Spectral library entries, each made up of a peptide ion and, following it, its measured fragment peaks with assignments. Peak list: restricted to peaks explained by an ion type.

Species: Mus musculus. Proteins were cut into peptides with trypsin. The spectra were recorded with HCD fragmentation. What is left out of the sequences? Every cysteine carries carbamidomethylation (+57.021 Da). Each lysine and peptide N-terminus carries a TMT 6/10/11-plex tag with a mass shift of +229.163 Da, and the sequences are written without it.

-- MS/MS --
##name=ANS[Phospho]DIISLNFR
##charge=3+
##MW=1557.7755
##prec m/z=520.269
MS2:
810.361, 4 <b5>
782.365, 14 <a5>
749.431, 39 <y6>
712.385, 12 <b5-H3PO4>
697.277, 26 <b4>
636.348, 81 <y5>
599.300, 100 <b4-H3PO4>
549.317, 18 <y4>
484.274, 18 <b3-H3PO4>
436.232, 16 <y3>
419.206, 5 <y3-NH3>
415.252, 14 <b2>
322.188, 4 <y2>
315.167, 10 <internal SLN>
305.161, 5 <y2-NH3>
301.208, 17 <b1>
273.212, 5 <a1>
262.120, 4 <internal NF>
234.125, 5 <internal NF-CO>
230.171, 11 <whole tag>
228.135, 4 <internal LN>
201.124, 11 <internal IS>
175.120, 16 <y1>
173.129, 25 <internal IS-CO>
158.093, 5 <y1-NH3>
120.081, 11 <imm(F)>
Reliability: 99%

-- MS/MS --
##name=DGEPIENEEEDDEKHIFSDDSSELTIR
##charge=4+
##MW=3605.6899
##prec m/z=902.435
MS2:
1519.744, 3 <y13>
1383.688, 6 <y12 isotope>
1382.686, 6 <y12>
1270.604, 23 <y11 isotope>
1269.598, 19 <y11>
1122.531, 16 <y10>
1044.991, 10 <b14^2+ isotope>
1044.491, 5 <b14^2+>
1035.976, 3 <b14-NH3^2+>
1035.496, 6 <y9>
984.487, 6 <b7>
920.470, 13 <y8>
870.443, 18 <b6>
842.450, 5 <a6>
805.443, 22 <y7>
741.400, 31 <b5>
718.411, 4 <y6>
717.362, 3 <internal DDEK>
713.405, 14 <a5>
628.316, 20 <b4>
602.336, 3 <internal DEK>
531.263, 100 <b3>
513.252, 3 <b3-H2O>
503.268, 19 <a3>
502.337, 9 <y4>
487.309, 5 <internal EK>
402.219, 11 <b2>
389.251, 4 <y3>
345.198, 12 <b1>
340.187, 5 <internal EPI>
288.204, 3 <y2>
271.177, 4 <y2-NH3>
244.094, 9 <internal EN>
230.171, 45 <whole tag>
226.083, 8 <internal EN-H2O>
215.140, 4 <internal LT>
211.144, 4 <internal PI>
187.145, 5 <internal LT-CO>
183.150, 10 <internal PI-CO>
175.119, 20 <y1>
158.093, 4 <y1-NH3>
120.081, 8 <imm(F)>
110.072, 49 <imm(H)>
102.056, 34 <imm(E)>
Reliability: 99%

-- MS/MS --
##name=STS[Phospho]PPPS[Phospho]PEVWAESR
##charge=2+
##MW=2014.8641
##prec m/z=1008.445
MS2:
1333.657, 56 <y12-H3PO4>
1236.603, 10 <y11-H3PO4>
1139.550, 19 <y10-H3PO4>
973.476, 34 <y8>
747.380, 12 <y6>
667.332, 4 <y12-H3PO4^2+>
648.311, 10 <y5>
631.286, 3 <y5-NH3>
584.327, 3 <b4-H3PO4>
487.272, 100 <b3-H3PO4>
462.232, 6 <y4>
418.251, 10 <b2>
400.240, 6 <b2-H2O>
390.256, 6 <a2>
326.172, 4 <internal PEV>
317.203, 18 <b1>
289.208, 8 <a1>
262.152, 21 <y2>
245.125, 4 <y2-NH3>
230.171, 34 <whole tag>
175.119, 12 <y1>
159.092, 5 <imm(W)>
158.093, 3 <y1-NH3>
112.088, 3 <imm(R-NH3)>
Reliability: 99%

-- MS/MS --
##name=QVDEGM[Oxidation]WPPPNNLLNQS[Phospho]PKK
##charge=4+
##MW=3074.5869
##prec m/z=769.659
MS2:
1254.797, 5 <y7-H3PO4>
1141.707, 4 <y6-H3PO4>
1091.510, 8 <b7>
1063.509, 7 <a7>
944.064, 5 <y13-H3PO4^2+>
905.425, 36 <b6>
899.610, 5 <y4-H3PO4>
895.543, 21 <y12-H3PO4^2+>
847.517, 15 <y11-H3PO4^2+ isotope>
847.011, 9 <y11-H3PO4^2+>
841.428, 17 <b6-CH4SO>
830.586, 16 <y3>
758.390, 46 <b5>
701.368, 10 <b4>
673.372, 6 <a4>
649.369, 4 <internal PPNNLL>
630.355, 7 <y12^3+ isotope>
630.022, 4 <y12^3+>
627.904, 6 <y7-H3PO4^2+>
572.326, 27 <b3>
571.362, 7 <y6-H3PO4^2+>
514.338, 3 <y5-H3PO4^2+>
457.298, 9 <b2>
439.230, 7 <internal PNNL>
429.304, 3 <a2>
423.200, 4 <internal PPNN>
415.798, 25 <y3^2+>
376.276, 12 <y1>
358.230, 15 <b1>
330.235, 6 <a1>
326.148, 9 <internal PNN>
309.157, 3 <internal PPN>
230.171, 26 <whole tag>
212.104, 6 <internal PN>
195.114, 4 <internal PP>
167.118, 5 <internal PP-CO>
159.092, 100 <imm(W)>
102.056, 5 <imm(E)>
Reliability: 99%